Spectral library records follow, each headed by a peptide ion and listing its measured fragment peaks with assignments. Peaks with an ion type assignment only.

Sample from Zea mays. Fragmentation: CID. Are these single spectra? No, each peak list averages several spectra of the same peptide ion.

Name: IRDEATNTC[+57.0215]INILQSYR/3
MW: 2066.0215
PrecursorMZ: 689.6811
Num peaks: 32
425.207 19 y3
442.210 8 b8-H2O²⁺
451.217 17 b8²⁺
514.252 5 b4
522.224 10 b9-H2O²⁺
531.229 10 b9²⁺
553.264 49 y4
578.765 5 b10-H2O²⁺
585.289 15 b5
587.770 9 b10²⁺
635.788 8 b11-H2O²⁺
636.281 10 b11-NH3²⁺
644.791 20 b11²⁺
666.346 100 y5
683.667 7 p-H2O³⁺
683.998 10 p-NH3³⁺
686.335 20 b6
692.325 7 b12-H2O²⁺
701.333 19 b12²⁺
779.430 36 y6
800.378 35 b7
876.445 9 y7-NH3
883.417 10 b8-H2O
893.471 84 y7
901.424 27 b8
989.525 5 y8-NH3
1006.552 25 y8
1044.431 4 b9-NH3
1061.454 24 b9
1166.585 7 y9
1174.538 9 b10
1288.581 7 b11
Confidence: 0.99

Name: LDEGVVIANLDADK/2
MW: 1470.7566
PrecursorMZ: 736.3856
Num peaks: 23
229.113 15 b2
286.134 8 EGV internal
358.154 10 b3
385.201 6 EGVV internal
397.165 8 b4-H2O
401.160 19 DEGV internal
415.176 25 b4
448.196 14 y4
486.248 30 a5
496.232 9 b5-H2O
514.242 34 b5
561.280 12 y5
585.314 10 a6
595.300 7 b6-H2O
613.310 21 b6
675.322 26 y6
726.392 7 b7
746.358 71 y7
859.441 84 y8
958.508 100 y9
1057.574 11 y10
1114.598 20 y11
1243.635 7 y12
Confidence: 0.99

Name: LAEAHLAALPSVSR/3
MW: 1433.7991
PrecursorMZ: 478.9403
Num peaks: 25
175.116 5 y1
361.213 10 y3
389.215 5 b8²⁺
448.245 29 y4
451.226 5 EAHL internal
525.789 4 y10²⁺
526.292 4 y10²⁺ iso1
526.803 5 y10²⁺ iso2
527.287 3 y5-H2O
528.278 3 y5-NH3
545.299 100 y5
561.327 5 y11²⁺
625.829 7 y12²⁺
635.345 11 b6
658.381 4 y6
661.357 15 y13²⁺
678.381 7 a7
706.379 27 b7
729.413 23 y7
749.419 11 a8
777.414 40 b8
800.455 13 y8
890.501 7 b9
913.542 8 y9
914.532 8 y9 iso1
Confidence: 0.99

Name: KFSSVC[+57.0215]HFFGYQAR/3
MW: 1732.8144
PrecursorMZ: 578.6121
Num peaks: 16
513.242 14 y8²⁺
537.269 10 y4
572.924 28 p-NH3³⁺
593.254 15 y9²⁺
594.289 61 y5
642.795 9 y10²⁺
681.331 8 a6
686.309 21 y11²⁺
692.301 10 b6-NH3
709.323 32 b6
729.823 68 y12²⁺
741.357 100 y6
803.356 69 y13²⁺
846.385 25 b7
888.423 57 y7
1025.481 17 y8
Confidence: 0.99

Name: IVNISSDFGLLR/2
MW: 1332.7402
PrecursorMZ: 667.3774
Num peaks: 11
309.184 4 b3-H2O
327.198 13 b3
458.300 9 y4
527.309 5 b5
605.369 11 y5
720.393 6 y6
807.423 25 y7
894.452 100 y8
1007.534 18 y9
1104.560 6 y10-NH3
1121.579 47 y10
Confidence: 0.99